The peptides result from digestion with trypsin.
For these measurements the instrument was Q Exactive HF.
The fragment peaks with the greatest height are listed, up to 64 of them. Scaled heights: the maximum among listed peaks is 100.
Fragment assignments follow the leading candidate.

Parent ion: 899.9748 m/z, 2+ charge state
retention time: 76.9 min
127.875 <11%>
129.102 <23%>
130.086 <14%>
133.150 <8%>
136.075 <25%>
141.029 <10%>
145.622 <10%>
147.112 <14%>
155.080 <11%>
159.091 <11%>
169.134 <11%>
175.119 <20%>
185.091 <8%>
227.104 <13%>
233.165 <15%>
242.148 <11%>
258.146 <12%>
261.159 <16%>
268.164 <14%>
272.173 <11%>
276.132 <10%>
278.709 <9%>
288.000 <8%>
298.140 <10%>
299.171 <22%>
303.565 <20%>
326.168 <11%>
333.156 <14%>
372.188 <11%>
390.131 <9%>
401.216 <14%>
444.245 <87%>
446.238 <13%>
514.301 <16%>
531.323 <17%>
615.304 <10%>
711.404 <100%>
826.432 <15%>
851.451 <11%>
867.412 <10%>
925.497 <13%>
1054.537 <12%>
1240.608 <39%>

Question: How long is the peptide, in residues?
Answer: Residue count: 16.

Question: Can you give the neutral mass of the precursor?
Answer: From (m/z − 1.00728) × 2 we get 1797.935 Da.

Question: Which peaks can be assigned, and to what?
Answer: y1 +K at 147.112, y4 +PAE at 444.245, y7 +PGL at 711.404, y8 +D at 826.432, y9 +V at 925.497, y10 +E at 1054.537, y11 +W at 1240.608, b3 +LGQ at 299.171, b4 +F at 446.238, y1-H2O at 129.102, y1-NH3 at 130.086, y2-H2O at 258.146, internal PG at 155.080, internal FL-CO at 233.165, internal FL at 261.159, internal PGL at 268.164, internal QF at 276.132, internal PAE at 298.140, internal GQF at 333.156, Imm-W at 159.091

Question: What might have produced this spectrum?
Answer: LGQFLWEVDPGLPAEK (99%)

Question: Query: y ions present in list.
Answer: y1, y4, y7, y8, y9, y10 and y11.

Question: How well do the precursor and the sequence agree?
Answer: A theoretical m/z of 899.9723 puts the error at +2.7 ppm.

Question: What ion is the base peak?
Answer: The identity of the m/z 711.404 peak is y7: the last 7 residues (PGLPAEK), charge 1+.